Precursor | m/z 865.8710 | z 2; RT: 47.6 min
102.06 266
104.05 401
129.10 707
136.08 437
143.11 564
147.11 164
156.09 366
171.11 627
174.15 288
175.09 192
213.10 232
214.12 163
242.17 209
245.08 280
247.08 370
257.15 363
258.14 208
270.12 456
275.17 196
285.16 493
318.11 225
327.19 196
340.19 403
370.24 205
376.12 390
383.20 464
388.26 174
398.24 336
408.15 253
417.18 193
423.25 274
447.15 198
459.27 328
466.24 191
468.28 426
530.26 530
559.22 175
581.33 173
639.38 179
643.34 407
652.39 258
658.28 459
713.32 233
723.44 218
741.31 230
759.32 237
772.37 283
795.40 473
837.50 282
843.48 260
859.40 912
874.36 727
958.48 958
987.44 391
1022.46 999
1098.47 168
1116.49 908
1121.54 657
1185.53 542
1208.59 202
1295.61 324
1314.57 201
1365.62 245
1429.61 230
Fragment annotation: y3 at 270.12, y4 at 383.20, y6 at 643.34, y7 at 772.37, y8 at 859.40, y9 at 1022.46, y10 at 1185.53, y11 at 1314.57, y12 at 1429.61, b2 at 171.11, b4 at 417.18, y8-CH4SO at 795.40, internal AMD at 318.11, internal MDE at 376.12, imm(E) at 102.06, imm(M) at 104.05, imm(Y) at 136.08
Candidates, best first: {"VAMDEYYSELM[Oxidation]LGGH": "99%"}
Mods: oxidation on M11
Molecular formula: C75H111N17O26S2
Monoisotopic mass: 1729.7328 Da
Mass error: -3.1 ppm
Matched intensity: 32%
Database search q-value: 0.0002
Precursor neutral mass: 1729.727 Da
Order not fixed by the main ion series: V1-A2, L10-M11, G13-H15

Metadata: Digest: trypsin.